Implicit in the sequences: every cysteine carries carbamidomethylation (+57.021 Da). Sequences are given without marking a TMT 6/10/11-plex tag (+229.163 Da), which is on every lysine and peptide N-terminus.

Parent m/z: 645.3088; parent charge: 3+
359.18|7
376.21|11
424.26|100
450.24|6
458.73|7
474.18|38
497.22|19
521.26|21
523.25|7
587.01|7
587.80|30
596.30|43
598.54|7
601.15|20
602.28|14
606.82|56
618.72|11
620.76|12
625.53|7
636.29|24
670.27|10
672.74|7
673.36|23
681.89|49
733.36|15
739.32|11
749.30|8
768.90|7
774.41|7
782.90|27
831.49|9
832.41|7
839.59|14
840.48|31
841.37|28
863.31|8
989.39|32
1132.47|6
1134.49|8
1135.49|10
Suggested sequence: EDQFNGS[Phospho]PPRPQPR
Estimated probability: 0.99
Modifications: phosphorylation on S7
Chemical formula: C77[13C]4H126N24[15N]O28P
Bonds covered: 6 of 13
Source protein: Protein virilizer homolog (VIRMA, Q69YN4)
Residues: 167-180
Order not fixed by the main ion series: Q3-F4, G6-S7, P8-R10, P11-R14
Annotation:
359.18|7 = b1
376.21|11 = n/a
424.26|100 = y7²⁺
450.24|6 = n/a
458.73|7 = y8-H3PO4²⁺
474.18|38 = b2
497.22|19 = y4
521.26|21 = n/a
523.25|7 = n/a
587.01|7 = n/a
587.80|30 = n/a
596.30|43 = n/a
598.54|7 = n/a
601.15|20 = n/a
602.28|14 = n/a
606.82|56 = n/a
618.72|11 = n/a
620.76|12 = n/a
625.53|7 = n/a
636.29|24 = y5-NH3
670.27|10 = b10-H3PO4²⁺
672.74|7 = n/a
673.36|23 = n/a
681.89|49 = y12-H3PO4²⁺
733.36|15 = y6-NH3
739.32|11 = y13-H3PO4²⁺
749.30|8 = b4
768.90|7 = n/a
774.41|7 = n/a
782.90|27 = b12-H3PO4²⁺
831.49|9 = b13-H3PO4²⁺
832.41|7 = n/a
839.59|14 = n/a
840.48|31 = n/a
841.37|28 = n/a
863.31|8 = b5
989.39|32 = b7-H3PO4
1132.47|6 = n/a
1134.49|8 = n/a
1135.49|10 = n/a

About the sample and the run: Species sampled: Homo sapiens. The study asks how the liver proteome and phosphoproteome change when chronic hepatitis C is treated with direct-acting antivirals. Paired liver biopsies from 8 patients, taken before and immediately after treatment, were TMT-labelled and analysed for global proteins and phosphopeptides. The sample: material: liver biopsy; clinical group: chronic hepatitis C virus infection; treatment: before and after direct-acting antiviral therapy mixed in TMT plex. The instrument used was Orbitrap Fusion. Fragment masses are of low resolution, good to about 0.5 m/z.